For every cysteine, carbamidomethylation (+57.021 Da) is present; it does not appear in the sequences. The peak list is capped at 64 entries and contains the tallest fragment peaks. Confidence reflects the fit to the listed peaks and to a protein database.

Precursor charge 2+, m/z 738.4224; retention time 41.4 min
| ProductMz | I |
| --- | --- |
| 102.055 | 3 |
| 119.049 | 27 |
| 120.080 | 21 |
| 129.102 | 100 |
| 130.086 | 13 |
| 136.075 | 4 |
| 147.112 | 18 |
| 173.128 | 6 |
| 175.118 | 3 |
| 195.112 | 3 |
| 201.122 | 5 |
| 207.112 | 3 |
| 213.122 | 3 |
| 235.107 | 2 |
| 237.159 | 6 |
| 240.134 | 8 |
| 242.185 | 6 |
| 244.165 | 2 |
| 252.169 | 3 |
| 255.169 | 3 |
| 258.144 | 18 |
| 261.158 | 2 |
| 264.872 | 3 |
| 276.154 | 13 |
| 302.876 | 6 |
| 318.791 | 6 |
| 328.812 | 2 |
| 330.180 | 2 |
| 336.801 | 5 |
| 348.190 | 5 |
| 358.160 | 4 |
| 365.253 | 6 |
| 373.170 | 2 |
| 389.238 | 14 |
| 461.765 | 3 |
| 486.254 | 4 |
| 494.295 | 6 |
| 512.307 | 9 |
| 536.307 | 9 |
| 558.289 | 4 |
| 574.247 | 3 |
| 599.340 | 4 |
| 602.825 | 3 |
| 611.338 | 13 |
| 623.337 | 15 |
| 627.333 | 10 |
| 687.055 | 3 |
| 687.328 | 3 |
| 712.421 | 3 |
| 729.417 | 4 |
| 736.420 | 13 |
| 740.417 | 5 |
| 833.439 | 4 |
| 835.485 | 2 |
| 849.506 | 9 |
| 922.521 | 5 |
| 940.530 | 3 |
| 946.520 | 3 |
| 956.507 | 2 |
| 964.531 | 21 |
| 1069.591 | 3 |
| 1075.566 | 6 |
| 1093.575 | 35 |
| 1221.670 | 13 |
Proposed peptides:
1) [+27.9949]-ILKEDILSFLEK, probability 85%
PTMs: formylation on the N-terminus
Formula: C69H114N14O21
Calculated mass: 1474.8283 Da
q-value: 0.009
Taxon: Mus musculus
Stretches of unproven order: I1-L2
Peaks accounted for: 102.055 [E immonium]; 120.080 [F immonium]; 129.102 [y1-H2O]; 130.086 [y1-NH3]; 147.112 [y1]; 173.128 [internal LS-CO]; 201.122 [internal LS]; 207.112 [internal SF-CO]; 235.107 [internal SF]; 237.159 [b2-H2O]; 242.185 [internal LK]; 255.169 [b2]; 258.144 [y2-H2O]; 261.158 [internal FL]; 276.154 [y2]; 330.180 [internal LSF-H2O]; 348.190 [internal LSF]; 358.160 [internal EDI]; 365.253 [b3-H2O]; 373.170 [internal KED]; 389.238 [y3]; 461.765 [b8-H2O(2+)]; 486.254 [internal LKED]; 494.295 [b4-H2O]; 512.307 [b4]; 536.307 [y4]; 599.340 [a5]; 602.825 [y10-NH3(2+)]; 611.338 [y10(2+)]; 623.337 [y5]; 627.333 [b5]; 712.421 [a6]; 729.417 [p-H2O(2+)]; 736.420 [y6]; 740.417 [b6]; 835.485 [b7-H2O]; 849.506 [y7]; 922.521 [b8-H2O]; 940.530 [b8]; 946.520 [y8-H2O]; 964.531 [y8]; 1069.591 [b9-H2O]; 1075.566 [y9-H2O]; 1093.575 [y9]; 1221.670 [y10]

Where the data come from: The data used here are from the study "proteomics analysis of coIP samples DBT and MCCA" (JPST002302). The sample is from Mus musculus. Recorded for this sample: genotype: wild type; treatment: anti-DBT antibody pull-down. The protease used was trypsin. The instrument in this experiment was Q Exactive; ions were fragmented by HCD.